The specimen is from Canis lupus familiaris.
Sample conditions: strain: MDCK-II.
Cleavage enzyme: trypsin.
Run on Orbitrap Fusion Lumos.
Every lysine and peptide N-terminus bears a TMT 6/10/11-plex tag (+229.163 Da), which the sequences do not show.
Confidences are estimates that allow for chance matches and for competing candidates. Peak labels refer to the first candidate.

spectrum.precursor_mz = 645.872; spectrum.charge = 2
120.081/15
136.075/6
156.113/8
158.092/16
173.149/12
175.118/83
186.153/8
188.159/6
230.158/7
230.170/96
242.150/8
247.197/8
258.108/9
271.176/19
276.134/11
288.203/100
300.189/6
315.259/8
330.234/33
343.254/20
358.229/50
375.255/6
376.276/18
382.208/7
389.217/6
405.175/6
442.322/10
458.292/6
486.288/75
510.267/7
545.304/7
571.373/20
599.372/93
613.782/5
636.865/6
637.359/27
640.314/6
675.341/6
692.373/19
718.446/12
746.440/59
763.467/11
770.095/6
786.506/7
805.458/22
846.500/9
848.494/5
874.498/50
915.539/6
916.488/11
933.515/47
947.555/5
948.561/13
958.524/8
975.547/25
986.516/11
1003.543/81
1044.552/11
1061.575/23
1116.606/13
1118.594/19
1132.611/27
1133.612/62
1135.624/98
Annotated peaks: 175.118 is y(1) +R, 288.203 is y(2) +L, 545.304 is y(4) +QE, 692.373 is y(5) +F, 805.458 is y(6) +L, 933.515 is y(7) +Q, 358.229 is b(1) +Q, 486.288 is b(2) +Q, 599.372 is b(3) +L, 746.440 is b(4) +F, 874.498 is b(5) +Q, 1003.543 is b(6) +E, 158.092 is y(1)-NH3, 271.176 is y(2)-NH3, 675.341 is y(5)-NH3, 916.488 is y(7)-NH3, 986.516 is b(6)-NH3, 330.234 is a(1), 458.292 is a(2), 571.373 is a(3), 718.446 is a(4), 846.500 is a(5), 975.547 is a(6), 636.865 is p-H2O++, 637.359 is p-NH3++, 242.150 is int(QL), 258.108 is int(QE), 276.134 is int(FQ), 389.217 is int(QLF), 405.175 is int(FQE), 120.081 is imm. F, 230.170 is cleaved tag
Best candidate: QQLFQELR (confidence 99%)
Cleavages seen: 7 of 7 | Measured neutral mass: 1289.729 Da | Stretches of unproven order: none